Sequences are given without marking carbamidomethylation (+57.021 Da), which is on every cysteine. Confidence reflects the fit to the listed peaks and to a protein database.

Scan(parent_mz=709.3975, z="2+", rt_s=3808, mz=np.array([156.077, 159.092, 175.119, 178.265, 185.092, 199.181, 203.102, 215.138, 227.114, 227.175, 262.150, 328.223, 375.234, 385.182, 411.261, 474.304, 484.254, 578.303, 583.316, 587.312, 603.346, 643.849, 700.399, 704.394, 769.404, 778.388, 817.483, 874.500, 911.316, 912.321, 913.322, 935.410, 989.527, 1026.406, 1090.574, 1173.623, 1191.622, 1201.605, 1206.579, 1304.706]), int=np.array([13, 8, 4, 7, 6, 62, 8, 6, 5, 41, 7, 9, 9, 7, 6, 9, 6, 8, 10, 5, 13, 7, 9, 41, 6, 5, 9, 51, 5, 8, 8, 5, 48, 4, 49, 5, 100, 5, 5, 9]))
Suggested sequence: ILTTDGLTEVISR
Posterior probability: 99%
Calculated mass: 1416.7824 Da
Error: -1.4 ppm
Matched intensity: 81%
Backbone bonds with an ion: 12 of 12
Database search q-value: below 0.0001
Protein: Small ribosomal subunit protein bS21m (Mrps21, P58059)
Order not shown by the fragments: none
Ion assignments: y1 175.119, TT-18 internal 185.092, a2 199.181, TT internal 203.102, LT internal 215.138, b2 227.175, y2 262.150, b3 328.223, y3 375.234, b4-18 411.261, y4 474.304, y11-18^2 587.312, y5 603.346, y12-18^2 643.849, p-18^2 700.399, y6 704.394, y7 817.483, y8 874.500, y9 989.527, y10 1090.574, y11 1191.622, y12 1304.706

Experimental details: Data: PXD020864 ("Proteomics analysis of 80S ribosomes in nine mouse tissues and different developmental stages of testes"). The sample material stems from Mus musculus. Sample conditions: material: kidney; time: adult; extract: 80S ribosome (monosome) proteins. Digest: trypsin. Mass spectrometer: Orbitrap Fusion Lumos. Fragmentation method: HCD.